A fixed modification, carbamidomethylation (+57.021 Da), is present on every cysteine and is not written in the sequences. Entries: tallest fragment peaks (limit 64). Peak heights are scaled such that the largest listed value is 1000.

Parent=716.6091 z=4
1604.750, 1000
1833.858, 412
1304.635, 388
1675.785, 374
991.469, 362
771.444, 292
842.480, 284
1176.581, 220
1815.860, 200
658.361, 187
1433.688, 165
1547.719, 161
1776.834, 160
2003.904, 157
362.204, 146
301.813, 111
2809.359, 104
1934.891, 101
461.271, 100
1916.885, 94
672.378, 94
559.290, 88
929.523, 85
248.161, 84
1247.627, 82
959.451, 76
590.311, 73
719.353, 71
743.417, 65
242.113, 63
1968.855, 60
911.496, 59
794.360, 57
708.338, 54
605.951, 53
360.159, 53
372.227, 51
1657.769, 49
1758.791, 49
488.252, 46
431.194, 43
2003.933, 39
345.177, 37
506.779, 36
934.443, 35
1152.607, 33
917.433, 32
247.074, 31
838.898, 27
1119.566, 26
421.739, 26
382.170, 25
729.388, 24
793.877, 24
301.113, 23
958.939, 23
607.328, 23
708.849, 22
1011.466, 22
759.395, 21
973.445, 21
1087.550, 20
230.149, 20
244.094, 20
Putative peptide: VALKDMLASTGTAGNEGAGKGSQEEVNTK
Est. probability: 99%
Modified residues: none
Calculated monoisotopic mass: 2862.4029 Da
Cleavages seen: 21 of 28
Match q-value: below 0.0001
Species: Sordaria macrospora
Annotated peaks: 1604.750: y16 | 1833.858: y19 | 1304.635: y13 | 1675.785: y17 | 991.469: y9 | 771.444: b7 | 842.480: b8 | 1176.581: y11 | 1815.860: y19-H2O | 658.361: b6 | 1433.688: y14 | 1547.719: y15 | 1776.834: y18 | 362.204: y3 | 1934.891: y20 | 461.271: y4 | 1916.885: y20-H2O | 929.523: b9 | 248.161: y2 | 1247.627: y12 | 959.451: y20-NH3++ | 590.311: y5 | 719.353: y6 | 911.496: b9-H2O | 794.360: y16-NH3++ | 708.338: y14-H2O++ | 360.159: int. DML | 1657.769: y17-H2O | 488.252: int. LKDM | 431.194: int. DMLA | 2003.933: y21-H2O | 345.177: y3-NH3 | 506.779: b10-H2O++ | 934.443: y8 | 917.433: y19++ | 247.074: int. DM | 1119.566: y10 | 421.739: b8++ | 793.877: y16-H2O++ | 301.113: int. GNE | 958.939: y20-H2O++ | 1011.466: y21++ | 973.445: y9-H2O | 230.149: y2-H2O | 244.094: int. NE

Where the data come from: Sample source (organism): Sordaria macrospora. Sample details: strain: R19027 (wild type); genotype: wild type; genome: PRJNA391581; material: mycelium; time: 7 days; medium: BMM liquid medium; method: trypsin digestion, pH 8. Digested with trypsin.